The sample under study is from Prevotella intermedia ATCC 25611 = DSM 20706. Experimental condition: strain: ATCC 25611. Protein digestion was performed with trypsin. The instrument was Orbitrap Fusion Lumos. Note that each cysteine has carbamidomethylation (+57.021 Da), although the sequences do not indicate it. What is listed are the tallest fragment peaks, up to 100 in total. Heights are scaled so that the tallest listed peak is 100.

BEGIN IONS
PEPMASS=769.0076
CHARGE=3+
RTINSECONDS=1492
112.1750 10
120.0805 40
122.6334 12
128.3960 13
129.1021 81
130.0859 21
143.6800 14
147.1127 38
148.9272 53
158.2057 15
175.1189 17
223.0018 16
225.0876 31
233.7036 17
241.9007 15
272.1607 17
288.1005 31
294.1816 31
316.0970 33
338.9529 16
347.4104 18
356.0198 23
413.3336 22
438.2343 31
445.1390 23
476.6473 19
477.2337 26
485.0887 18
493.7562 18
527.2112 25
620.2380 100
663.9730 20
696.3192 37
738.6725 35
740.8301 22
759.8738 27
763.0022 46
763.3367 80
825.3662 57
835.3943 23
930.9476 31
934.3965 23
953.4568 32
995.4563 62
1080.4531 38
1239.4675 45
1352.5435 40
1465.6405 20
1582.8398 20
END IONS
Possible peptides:
1. [Delta:H(2)C(2)]-CEEGHREEGELKEEEGSFK (probable, 90%)
Modified residues: an acetaldehyde adduct on the N-terminus; Precursor error: +2.0 ppm; Intensity explained: 65%; Bond coverage: 10 of 18; Measured neutral mass: 2304.001 Da
Fragment annotation: y1 = 147.1127; y2 = 294.1816; y4 = 438.2343; y6 = 696.3192; y7 = 825.3662; y8 = 953.4568; y8++ = 477.2337; y16++ = 930.9476; y17++ = 995.4563; y17+++ = 663.9730; b2 = 316.0970; b3 = 445.1390; b8++ = 527.2112; b10 = 1239.4675; b10++ = 620.2380; b11 = 1352.5435; b12++ = 740.8301; b15++ = 934.3965; y1-H2O = 129.1021; y1-NH3 = 130.0859; a2 = 288.1005; precursor-H2O+++ = 763.0022; precursor-NH3+++ = 763.3367; immonium F = 120.0805